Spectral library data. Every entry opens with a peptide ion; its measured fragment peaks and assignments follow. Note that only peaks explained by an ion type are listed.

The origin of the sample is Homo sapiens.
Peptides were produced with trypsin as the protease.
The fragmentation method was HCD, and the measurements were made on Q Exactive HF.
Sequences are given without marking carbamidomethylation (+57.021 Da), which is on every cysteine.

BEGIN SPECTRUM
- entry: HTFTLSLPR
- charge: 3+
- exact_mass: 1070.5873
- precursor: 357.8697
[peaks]
120.08  15 <imm(F)>
158.09  8 <y1-NH3>
173.13  19 <internal-LS-CO>
175.12  44 <y1>
201.12  8 <internal-LS>
211.12  3 <a2>
221.10  3 <b2-H2O>
235.11  3 <b4-H2O(2+)>
239.11  42 <b2>
254.16  4 <y2-H2O>
255.14  43 <y2-NH3>
272.17  76 <y2>
368.17  4 <b3-H2O>
385.25  18 <y3>
386.18  11 <b3>
454.28  3 <y4-H2O>
469.22  43 <b4-H2O>
472.29  100 <y4>
487.23  17 <b4>
582.31  4 <b5-H2O>
585.37  7 <y5>
669.34  6 <b6-H2O>
END SPECTRUM
Chance of being right: 99%

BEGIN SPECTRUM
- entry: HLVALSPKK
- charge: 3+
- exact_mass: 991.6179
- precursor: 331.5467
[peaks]
129.10  77 <y1-H2O>
130.09  12 <y1-NH3>
147.11  28 <y1>
157.10  11 <internal-SP-CO>
157.13  4 <internal-AL-CO>
173.13  3 <internal-LS-CO>
183.11  3 <internal-LS-H2O>
185.09  9 <internal-SP>
185.13  4 <internal-AL>
185.17  7 <internal-LV-CO>
186.63  12 <y3(2+)>
201.12  4 <internal-LS>
213.16  5 <internal-LV>
223.16  35 <a2>
226.15  41 <internal-PK>
230.15  9 <y4(2+)>
251.15  65 <b2>
257.20  7 <y2-H2O>
275.21  26 <y2>
295.18  5 <internal-SPK-H2O>
313.19  8 <internal-SPK>
350.22  39 <b3>
354.25  4 <y3-H2O>
372.26  42 <y3>
393.26  5 <a4>
421.26  100 <b4>
441.28  5 <y4-H2O>
459.29  34 <y4>
506.35  5 <a5>
534.34  18 <b5>
572.38  6 <y5>
625.41  4 <y6-H2O>
643.41  7 <y6>
END SPECTRUM
Chance of being right: 99%

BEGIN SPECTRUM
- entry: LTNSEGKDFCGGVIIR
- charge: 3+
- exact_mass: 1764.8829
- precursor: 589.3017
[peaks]
120.08  100 <imm(F)>
133.04  10 <imm(C(cam))>
175.12  39 <y1>
186.12  8 <internal-GK>
187.14  23 <a2>
197.13  5 <b2-H2O>
202.08  6 <internal-NS>
215.14  10 <b2>
216.10  4 <internal-TN>
288.20  16 <y2>
401.29  10 <y3>
557.38  7 <y5>
611.32  13 <y11(2+)>
614.40  25 <y6>
719.36  11 <y13(2+)>
767.88  7 <y14-NH3(2+)>
774.43  19 <y7>
776.38  16 <y14(2+)>
826.91  4 <y15(2+)>
921.50  16 <y8>
1036.52  30 <y9>
1221.63  8 <y11>
END SPECTRUM
Chance of being right: 99%

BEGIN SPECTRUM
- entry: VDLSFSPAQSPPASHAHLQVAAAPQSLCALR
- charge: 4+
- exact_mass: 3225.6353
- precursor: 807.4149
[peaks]
120.08  8 <imm(F)>
141.10  6 <internal-PA-CO>
169.10  15 <internal-PA>
175.12  11 <y1>
185.09  7 <internal-SP>
187.11  12 <a2>
198.12  5 <internal-PQ-CO>
201.12  12 <internal-LS>
207.11  6 <internal-SF-CO>
215.10  30 <b2>
226.12  15 <internal-PQ>
235.11  11 <internal-SF>
256.13  6 <internal-SPA>
297.16  26 <internal-PAQ>
313.15  5 <internal-QSP>
322.14  5 <internal-SFS>
328.19  10 <b3>
384.19  22 <internal-SPAQ>
397.20  9 <b4-H2O>
415.22  9 <b4>
464.24  10 <y8-NH3(2+)>
472.75  40 <y8(2+)>
519.27  18 <y4>
632.35  13 <y5>
719.39  40 <y6>
830.42  5 <y7-NH3>
847.44  20 <y7>
927.47  5 <b9-H2O>
944.50  100 <y8>
1015.53  20 <y9>
1026.51  5 <b20-H2O(2+)>
1049.55  13 <y20(2+)>
1086.57  17 <y10>
1098.08  43 <y21(2+)>
1141.60  15 <y22(2+)>
1157.61  19 <y11>
1256.68  10 <y12>
1289.66  5 <y25(2+)>
1384.75  7 <y13>
1497.81  6 <y14>
END SPECTRUM
Chance of being right: 99%

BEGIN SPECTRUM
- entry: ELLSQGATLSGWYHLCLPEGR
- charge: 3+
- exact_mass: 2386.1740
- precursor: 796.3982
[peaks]
159.09  9 <imm(W)>
173.13  8 <internal-LS-CO>
175.12  6 <y1>
183.11  9 <internal-LS-H2O>
198.09  5 <internal-SQ-H2O>
201.12  19 <internal-LS>
212.10  5 <internal-GAT-H2O>
215.14  100 <a2>
216.10  15 <internal-SQ>
225.12  16 <b2-H2O>
230.11  10 <internal-GAT>
232.14  32 <y2>
243.13  86 <b2>
273.12  9 <internal-SQG>
338.21  14 <b3-H2O>
344.16  5 <y3-NH3>
356.22  11 <b3>
425.24  10 <b4-H2O>
441.21  7 <y4-NH3>
458.23  65 <y4>
491.25  11 <y8(2+)>
572.78  6 <y9(2+)>
610.32  8 <b6-H2O>
665.82  4 <y10(2+)>
666.32  4 <y10(2+) isotope>
694.33  13 <y11(2+)>
731.35  48 <y6>
737.85  27 <y12(2+)>
794.39  12 <y13(2+)>
844.43  42 <y7>
844.92  19 <y14(2+)>
845.42  38 <y14(2+) isotope>
880.43  9 <y15(2+)>
899.93  4 <b16-H2O(2+)>
908.94  35 <b16(2+)>
964.46  15 <y8-NH3>
981.49  52 <y8>
1016.49  17 <y18(2+)>
1073.03  5 <y19(2+)>
1144.56  35 <y9>
1330.64  9 <y10>
1387.65  23 <y11>
1474.69  28 <y12>
1587.77  7 <y13>
1688.83  5 <y14>
END SPECTRUM
Chance of being right: 99%

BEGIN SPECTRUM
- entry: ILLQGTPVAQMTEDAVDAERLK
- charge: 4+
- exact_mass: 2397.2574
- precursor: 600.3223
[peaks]
129.10  19 <y1-H2O>
147.11  22 <y1>
169.13  42 <internal-PV-CO>
197.13  24 <internal-PV>
199.18  64 <a2>
200.10  44 <internal-AQ>
203.10  16 <internal-TE-CO>
227.18  52 <b2>
231.10  14 <internal-TE>
233.10  11 <internal-MT>
242.15  32 <internal-LQ>
268.17  25 <internal-PVA>
346.13  22 <internal-TED>
396.22  12 <internal-PVAQ>
416.30  16 <y3>
451.26  11 <y8(2+)>
508.77  11 <y9(2+)>
545.34  14 <y4>
573.29  13 <y10(2+)>
608.38  38 <b6-H2O>
616.38  53 <y5>
623.82  46 <y11(2+)>
626.39  31 <b6>
689.34  45 <y12(2+)>
731.40  100 <y6>
744.37  14 <y13-H2O(2+)>
744.86  36 <y13-NH3(2+)>
788.88  36 <y14(2+)>
822.51  12 <b8>
830.48  40 <y7>
886.94  14 <y16(2+)>
887.45  23 <y16(2+) isotope>
901.51  41 <y8>
1016.54  40 <y9>
1145.58  19 <y10>
1246.63  36 <y11>
1377.67  18 <y12>
END SPECTRUM
Chance of being right: 99%